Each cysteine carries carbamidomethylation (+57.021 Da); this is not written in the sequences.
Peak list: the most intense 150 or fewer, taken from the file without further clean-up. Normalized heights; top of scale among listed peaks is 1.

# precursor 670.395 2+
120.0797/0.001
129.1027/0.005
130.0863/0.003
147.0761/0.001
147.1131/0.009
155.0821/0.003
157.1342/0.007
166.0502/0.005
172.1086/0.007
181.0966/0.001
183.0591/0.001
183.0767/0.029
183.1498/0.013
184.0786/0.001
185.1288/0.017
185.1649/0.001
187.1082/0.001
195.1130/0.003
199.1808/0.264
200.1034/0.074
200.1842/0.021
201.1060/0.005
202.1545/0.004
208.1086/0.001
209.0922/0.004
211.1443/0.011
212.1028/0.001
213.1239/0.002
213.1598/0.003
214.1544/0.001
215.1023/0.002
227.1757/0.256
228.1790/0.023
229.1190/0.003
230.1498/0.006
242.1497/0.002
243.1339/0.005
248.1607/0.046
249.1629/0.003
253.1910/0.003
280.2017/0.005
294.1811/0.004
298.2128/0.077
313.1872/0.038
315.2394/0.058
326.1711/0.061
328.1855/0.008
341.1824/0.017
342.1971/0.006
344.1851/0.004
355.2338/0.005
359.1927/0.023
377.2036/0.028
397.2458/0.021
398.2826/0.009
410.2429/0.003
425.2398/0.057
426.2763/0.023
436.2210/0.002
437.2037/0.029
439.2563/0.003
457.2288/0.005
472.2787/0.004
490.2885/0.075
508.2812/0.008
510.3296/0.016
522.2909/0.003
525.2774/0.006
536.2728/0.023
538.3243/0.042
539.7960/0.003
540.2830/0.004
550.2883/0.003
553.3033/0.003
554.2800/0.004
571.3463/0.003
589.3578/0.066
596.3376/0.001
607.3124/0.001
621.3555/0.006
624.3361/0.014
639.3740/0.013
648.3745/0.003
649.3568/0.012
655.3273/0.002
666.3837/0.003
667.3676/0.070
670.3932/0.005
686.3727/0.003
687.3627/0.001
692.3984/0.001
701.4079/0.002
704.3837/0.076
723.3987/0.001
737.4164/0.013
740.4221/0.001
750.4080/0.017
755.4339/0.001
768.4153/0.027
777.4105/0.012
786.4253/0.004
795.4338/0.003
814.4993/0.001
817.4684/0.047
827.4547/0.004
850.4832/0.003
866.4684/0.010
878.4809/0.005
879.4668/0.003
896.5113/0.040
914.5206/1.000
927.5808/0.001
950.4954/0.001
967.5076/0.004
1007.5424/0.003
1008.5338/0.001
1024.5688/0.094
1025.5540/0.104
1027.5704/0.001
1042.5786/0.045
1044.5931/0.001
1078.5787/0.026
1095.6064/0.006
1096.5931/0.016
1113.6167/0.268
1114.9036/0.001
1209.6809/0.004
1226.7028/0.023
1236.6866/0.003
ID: LLAQPLDVLETK, firm
Modifications: none
Elemental formula: C61H106N14O19
Theoretical neutral mass: 1338.7759 Da
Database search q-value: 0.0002
Explained peaks:
| m/z | ion |
|---|---|
| 914.5206 | y8 |
| 1113.6167 | y10 |
| 199.1808 | a2 |
| 227.1757 | b2 |
| 1025.5540 | y9-NH3 |
| 1024.5688 | y9-H2O |
| 298.2128 | b3 |
| 704.3837 | y6 |
| 490.2885 | y4 |
| 200.1034 | int(AQ) |
| 667.3676 | int(PLDVLE) |
| 589.3578 | y5 |
| 326.1711 | int(PLD) |
| 425.2398 | int(PLDV) |
| 817.4684 | y7 |
| 248.1607 | y2 |
| 1042.5786 | y9 |
| 538.3243 | int(PLDVL) |
| 896.5113 | y8-H2O |
| 313.1872 | int(LAQ) |
| 377.2036 | y3 |
| 426.2763 | b4 |
| 228.1790 | b2 isotope |
| 1226.7028 | y11 |
| 359.1927 | y3-H2O |
| 200.1842 | a2 isotope |
| 185.1288 | int(LA) |
| 1096.5931 | y10-NH3 |
| 183.1498 | int(PL-CO) |
| 211.1443 | int(PL) |
| 147.1131 | y1 |
| 328.1855 | int(LDV) |
| 157.1342 | int(LA-CO) |
| 172.1086 | int(AQ-CO) |
| 230.1498 | y2-H2O |
| 1095.6064 | y10-H2O |
| 129.1027 | y1-H2O |
| 457.2288 | int(DVLE) |
| 280.2017 | b3-H2O |
| 243.1339 | int(LE) |
| 201.1060 | int(AQ) isotope |
| 670.3932 | parent 2+ |
| 472.2787 | y4-H2O |
| 1209.6809 | y11-NH3 |
| 344.1851 | y6-NH3 2+ |
| 249.1629 | y2 isotope |
| 686.3727 | y6-H2O |
| 130.0863 | y1-NH3 |
| 213.1598 | int(VL) |
| 229.1190 | int(LD) |
| 410.2429 | int(LAQP) |
| 571.3463 | y5-H2O |
| 215.1023 | int(DV) |
| 687.3627 | y6-NH3 |
| 187.1082 | int(DV-CO) |
| 185.1649 | int(VL-CO) |

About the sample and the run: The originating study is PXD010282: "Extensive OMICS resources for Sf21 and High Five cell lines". Organisms in this study: Spodoptera frugiperda and Trichoplusia ni. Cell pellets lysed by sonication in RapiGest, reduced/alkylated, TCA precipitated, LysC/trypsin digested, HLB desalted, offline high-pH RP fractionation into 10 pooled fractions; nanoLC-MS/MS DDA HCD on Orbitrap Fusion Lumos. Conditions of this sample: strain: High Five; material: cells; extract: tryptic peptides, high pH reversed-phase prefractionated; method: MaxQuant Andromeda peak list, HCD FTMS. Cleavage enzyme: trypsin. Charge deconvolution was applied to those fragments whose charge was readable.